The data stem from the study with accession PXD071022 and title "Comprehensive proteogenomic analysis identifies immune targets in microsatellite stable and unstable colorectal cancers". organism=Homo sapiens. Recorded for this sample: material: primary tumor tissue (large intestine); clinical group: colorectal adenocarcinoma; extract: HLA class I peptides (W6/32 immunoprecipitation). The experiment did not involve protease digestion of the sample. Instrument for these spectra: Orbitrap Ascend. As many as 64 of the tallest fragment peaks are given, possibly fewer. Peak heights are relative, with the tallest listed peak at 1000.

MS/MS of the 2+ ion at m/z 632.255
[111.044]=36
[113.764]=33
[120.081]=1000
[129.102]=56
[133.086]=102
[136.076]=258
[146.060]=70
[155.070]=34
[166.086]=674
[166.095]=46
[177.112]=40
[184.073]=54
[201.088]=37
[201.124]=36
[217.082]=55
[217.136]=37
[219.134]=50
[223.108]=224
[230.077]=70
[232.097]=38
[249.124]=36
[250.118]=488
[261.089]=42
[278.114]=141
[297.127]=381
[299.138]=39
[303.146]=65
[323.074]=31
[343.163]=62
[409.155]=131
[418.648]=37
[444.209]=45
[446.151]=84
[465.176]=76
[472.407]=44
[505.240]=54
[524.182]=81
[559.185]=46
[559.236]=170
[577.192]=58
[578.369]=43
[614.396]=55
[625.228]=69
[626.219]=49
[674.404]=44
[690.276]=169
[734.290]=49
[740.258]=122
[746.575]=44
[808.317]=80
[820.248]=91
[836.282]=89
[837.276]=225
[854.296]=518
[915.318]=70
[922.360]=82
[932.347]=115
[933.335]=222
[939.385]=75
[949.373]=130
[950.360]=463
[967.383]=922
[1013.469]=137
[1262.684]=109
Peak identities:
* 120.081 = imm(F)
* 136.076 = imm(Y)
* 166.086 = y1
* 217.082 = internal DT
* 230.077 = internal DN
* 250.118 = a2
* 261.089 = b2-NH3
* 278.114 = b2
* 297.127 = y2
* 343.163 = internal DNL
* 409.155 = b3
* 444.209 = internal TDNL
* 446.151 = internal DTDN
* 524.182 = b4
* 625.228 = b5
* 740.258 = b6
* 836.282 = b7-H2O
* 837.276 = b7-NH3
* 854.296 = b7
* 939.385 = a8
* 949.373 = b8-H2O
* 950.360 = b8-NH3
* 967.383 = b8
Best hit: NYMDTDNLMF
Est. probability: 99%
PTMs: none
Bond coverage: 8 of 9
Protein: Probable maltase-glucoamylase 2 (MGAM2, Q2M2H8)
Residues: 839-848
Organism: Homo sapiens
Measured neutral mass: 1262.495 Da
Order not fixed by the main ion series: N1-Y2